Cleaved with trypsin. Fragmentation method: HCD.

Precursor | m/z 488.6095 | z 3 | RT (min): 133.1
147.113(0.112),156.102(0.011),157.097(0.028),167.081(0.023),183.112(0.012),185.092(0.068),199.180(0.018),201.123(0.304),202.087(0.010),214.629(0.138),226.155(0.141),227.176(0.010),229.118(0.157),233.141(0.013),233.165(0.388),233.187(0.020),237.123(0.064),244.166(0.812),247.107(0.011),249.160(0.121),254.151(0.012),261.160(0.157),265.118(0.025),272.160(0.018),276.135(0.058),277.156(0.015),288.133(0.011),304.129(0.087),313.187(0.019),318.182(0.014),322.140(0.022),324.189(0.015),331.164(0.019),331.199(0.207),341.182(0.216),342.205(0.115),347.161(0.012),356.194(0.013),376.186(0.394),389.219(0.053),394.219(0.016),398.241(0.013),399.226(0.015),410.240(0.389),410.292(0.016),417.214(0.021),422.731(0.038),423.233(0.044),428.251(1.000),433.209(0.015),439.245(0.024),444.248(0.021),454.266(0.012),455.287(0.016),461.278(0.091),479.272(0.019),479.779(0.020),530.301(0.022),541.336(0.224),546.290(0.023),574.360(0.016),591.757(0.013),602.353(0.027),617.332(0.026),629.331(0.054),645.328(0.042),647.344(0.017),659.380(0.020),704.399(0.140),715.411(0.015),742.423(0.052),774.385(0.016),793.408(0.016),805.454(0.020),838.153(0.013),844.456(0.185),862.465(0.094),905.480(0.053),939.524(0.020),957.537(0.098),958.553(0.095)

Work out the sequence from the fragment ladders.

The precursor's neutral mass is 1462.807 Da, given m/z 488.6095 and charge 3+.

Take water plus a proton (19.018) as the start and read the y series from the C-terminus:
y1 147.113: +128.095 = K
y2 244.166: +97.053 = P
y3 331.199: +87.033 = S
y4 428.251: +97.052 = P
y5 541.336: +113.085 = L/I
y6 704.399: +163.063 = Y
y7 805.454: +101.055 = T
y8 862.465: +57.011 = G
Last y -> MH+ (whole peptide): 601.35 = a gap (residues unknown)

b-ion ladder, read starting at the N-terminus, from a single proton (1.007):
b2 261.160: +260.153 = perhaps F + L/I (order unknown)
b3 376.186: +115.026 = D
b5 602.353: +226.167 = maybe L/I + L/I
b6 659.380: +57.027 = G

Sequence with mass gaps: [gap 260.153]D[gap 226.167]GTYLPSPK. Each L may be isoleucine.

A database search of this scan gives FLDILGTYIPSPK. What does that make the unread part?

Gap 260.153 -> FL (260.152)
Gap 226.167 -> IL (226.168)
Whole peptide: calculated 1462.807 Da, measured 1462.807.

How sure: 99%
Annotated peaks: [(147.113, "y1"), (157.097, "y3-H2O²⁺"), (167.081, "internal PS-H2O"), (185.092, "internal PS"), (199.180, "internal IL-CO"), (201.123, "internal LD-CO"), (214.629, "y4²⁺"), (226.155, "y2-H2O"), (227.176, "internal IL"), (229.118, "internal LD"), (233.165, "a2"), (237.123, "internal TY-CO"), (244.166, "y2"), (247.107, "internal TY-H2O"), (249.160, "internal YI-CO"), (254.151, "internal LGT-H2O"), (261.160, "b2"), (265.118, "internal TY"), (272.160, "internal LGT"), (277.156, "internal YI"), (304.129, "internal GTY-H2O"), (313.187, "y3-H2O"), (322.140, "internal GTY"), (331.199, "y3"), (342.205, "internal LDI"), (376.186, "b3"), (394.219, "y7-H2O²⁺"), (399.226, "internal DILG"), (410.240, "y4-H2O"), (422.731, "y8-H2O²⁺"), (428.251, "y4"), (455.287, "internal LDIL"), (479.272, "y9-H2O²⁺"), (541.336, "y5"), (574.360, "a5"), (602.353, "b5"), (659.380, "b6"), (704.399, "y6"), (742.423, "b7-H2O"), (805.454, "y7"), (844.456, "y8-H2O"), (862.465, "y8"), (905.480, "b8-H2O"), (957.537, "y9-H2O")]